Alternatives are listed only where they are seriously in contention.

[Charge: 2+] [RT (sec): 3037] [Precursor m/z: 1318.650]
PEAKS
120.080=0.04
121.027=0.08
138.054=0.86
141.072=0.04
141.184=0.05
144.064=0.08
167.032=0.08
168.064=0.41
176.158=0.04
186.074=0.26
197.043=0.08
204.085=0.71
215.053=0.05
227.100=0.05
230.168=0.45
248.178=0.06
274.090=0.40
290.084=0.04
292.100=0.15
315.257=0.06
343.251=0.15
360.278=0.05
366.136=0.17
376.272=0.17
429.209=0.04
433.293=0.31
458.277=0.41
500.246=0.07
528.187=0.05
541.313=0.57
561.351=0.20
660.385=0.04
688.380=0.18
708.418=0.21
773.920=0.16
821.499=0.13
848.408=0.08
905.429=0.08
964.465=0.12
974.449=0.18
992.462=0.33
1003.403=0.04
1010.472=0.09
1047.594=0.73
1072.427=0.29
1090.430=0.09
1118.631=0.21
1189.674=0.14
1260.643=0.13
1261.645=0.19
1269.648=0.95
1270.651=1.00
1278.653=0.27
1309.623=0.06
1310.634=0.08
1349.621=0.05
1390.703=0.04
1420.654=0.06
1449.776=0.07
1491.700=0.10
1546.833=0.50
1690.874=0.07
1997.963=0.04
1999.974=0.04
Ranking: {"[TMT6plex]-LDT[Phospho]FC[Carbamidomethyl]GSPPYAAPELFQGK[TMT6plex]": 0.99}
Formula: C112[13C]8H181N24[15N]2O36PS | Monoisotopic mass: 2635.2799 Da | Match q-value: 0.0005 | Stretches of unproven order: F4-C5, P9-Y10, P13-E14
Peak labels:
* 1269.648 = p-H3PO4^2
* 1047.594 = y7
* 541.313 = b3-H3PO4
* 1546.833 = y12
* 230.168 = intact tag
* 458.277 = b2
* 992.462 = b7-H3PO4
* 433.293 = y2
* 1072.427 = b7-H2O
* 708.418 = y4
* 1118.631 = y8
* 561.351 = y3
* 688.380 = b4-H3PO4
* 376.272 = y1
* 773.920 = y12^2
* 343.251 = b1
* 1189.674 = y9
* 821.499 = y5
* 1491.700 = b12-H3PO4
* 1090.430 = b7
* 848.408 = b5-H3PO4
* 905.429 = b6-H3PO4
* 500.246 = internal PPYAA
* 1449.776 = y11
* 1690.874 = y14
* 1309.623 = p-H2O^2
* 1420.654 = b11-H3PO4
* 315.257 = a1
* 1349.621 = b10-H3PO4
* 227.100 = internal PE
* 120.080 = imm(F)
* 429.209 = internal PPYA
* 1003.403 = b6
* 1997.963 = y16

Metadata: The specimen is from Danio rerio. enzyme=trypsin. Fragmentation by HCD; spectra measured on Q Exactive Plus.